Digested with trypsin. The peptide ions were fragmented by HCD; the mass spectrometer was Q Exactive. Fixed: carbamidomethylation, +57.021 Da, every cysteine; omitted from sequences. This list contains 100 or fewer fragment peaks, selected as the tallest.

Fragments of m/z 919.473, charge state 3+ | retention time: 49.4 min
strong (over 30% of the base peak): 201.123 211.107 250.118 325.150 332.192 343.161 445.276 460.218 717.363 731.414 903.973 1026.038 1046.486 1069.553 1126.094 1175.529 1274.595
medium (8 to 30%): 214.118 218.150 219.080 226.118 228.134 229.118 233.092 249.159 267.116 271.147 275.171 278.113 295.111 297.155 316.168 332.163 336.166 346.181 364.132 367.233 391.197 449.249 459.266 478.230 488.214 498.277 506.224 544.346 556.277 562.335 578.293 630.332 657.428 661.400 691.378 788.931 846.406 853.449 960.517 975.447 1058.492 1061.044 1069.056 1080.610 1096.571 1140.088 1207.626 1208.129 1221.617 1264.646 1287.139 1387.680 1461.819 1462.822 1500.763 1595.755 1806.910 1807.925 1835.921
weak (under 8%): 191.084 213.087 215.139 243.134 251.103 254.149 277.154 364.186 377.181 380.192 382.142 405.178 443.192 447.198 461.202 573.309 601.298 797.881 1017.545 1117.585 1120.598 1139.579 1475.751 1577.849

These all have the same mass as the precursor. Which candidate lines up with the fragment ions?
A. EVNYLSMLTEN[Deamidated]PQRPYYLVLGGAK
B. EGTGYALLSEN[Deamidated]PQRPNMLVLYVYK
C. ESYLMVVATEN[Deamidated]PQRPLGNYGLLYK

A
The counts of b and y ions that match are 21 for A, 0 for B and 1 for C.

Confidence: secure, 99%
Labelled peaks: y2 = 218.15; y3 = 275.17; y4 = 332.19; y5 = 445.28; y6 = 544.35; y7 = 657.43; y10 = 1080.61; y13 = 1461.82; y13++ = 731.41; y14++ = 788.93; y15++ = 853.45; y16++ = 903.97; y17++ = 960.52; y18++ = 1026.04; y19++ = 1069.55; y20++ = 1126.09; y21++ = 1207.63; y22++ = 1264.65; b2 = 229.12; b3 = 343.16; b4 = 506.22; y19-NH3++ = 1061.04; y20-NH3++ = 1117.59; b2-H2O = 211.11; b3-H2O = 325.15; b4-H2O = 488.21; b5-H2O = 601.30; a2 = 201.12; a4 = 478.23; internal SM-CO = 191.08; internal N[Deamidated]P = 213.09; internal VN = 214.12; internal LT = 215.14; internal SM = 219.08; internal PQ = 226.12; internal LGG = 228.13; internal YL-CO = 249.16; internal NY-CO = 250.12; internal YL = 277.15; internal NY = 278.11; internal LSM = 332.16; internal MLT = 346.18; internal YLS = 364.19; internal VNY = 377.18; internal NYL = 391.20; y21++ isotope = 1208.13; y13 isotope = 1462.82